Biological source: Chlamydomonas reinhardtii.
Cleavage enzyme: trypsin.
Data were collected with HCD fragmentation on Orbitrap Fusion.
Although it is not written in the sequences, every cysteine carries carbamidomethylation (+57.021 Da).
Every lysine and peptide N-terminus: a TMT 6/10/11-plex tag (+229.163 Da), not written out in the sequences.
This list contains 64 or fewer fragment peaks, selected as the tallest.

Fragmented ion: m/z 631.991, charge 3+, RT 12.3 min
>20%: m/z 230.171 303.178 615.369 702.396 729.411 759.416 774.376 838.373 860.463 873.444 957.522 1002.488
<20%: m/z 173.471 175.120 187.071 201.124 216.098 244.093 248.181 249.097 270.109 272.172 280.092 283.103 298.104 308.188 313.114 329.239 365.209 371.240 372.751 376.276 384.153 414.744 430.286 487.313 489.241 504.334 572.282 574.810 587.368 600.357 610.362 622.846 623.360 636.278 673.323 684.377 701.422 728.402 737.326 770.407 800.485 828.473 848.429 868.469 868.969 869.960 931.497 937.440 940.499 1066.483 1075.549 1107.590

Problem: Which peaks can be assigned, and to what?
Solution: 175.12: y(1), 303.18: y(2), 489.24: y(4), 636.28: y(5), 737.33: y(6), 838.37: y(7), 937.44: y(8), 1066.48: y(9), 329.24: b(1), 430.29: b(2), 487.31: b(3), 615.37: b(4), 729.41: b(5), 828.47: b(6), 957.52: b(7), 572.28: y(5)-CH4SO, 673.32: y(6)-CH4SO, 774.38: y(7)-CH4SO, 873.44: y(8)-CH4SO, 1002.49: y(9)-CH4SO, 940.50: b(7)-NH3, 587.37: a(4), 800.49: a(6), 187.07: int. AD, 201.12: int. VT, 216.10: int. DQ-CO, 244.09: int. DQ, 230.17: tag ion

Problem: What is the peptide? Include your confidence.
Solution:
  VTGQNVEVTTM[Oxidation]ADQR | 99%

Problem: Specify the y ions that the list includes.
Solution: y1, y2, y4, y5, y6, y7, y8 and y9.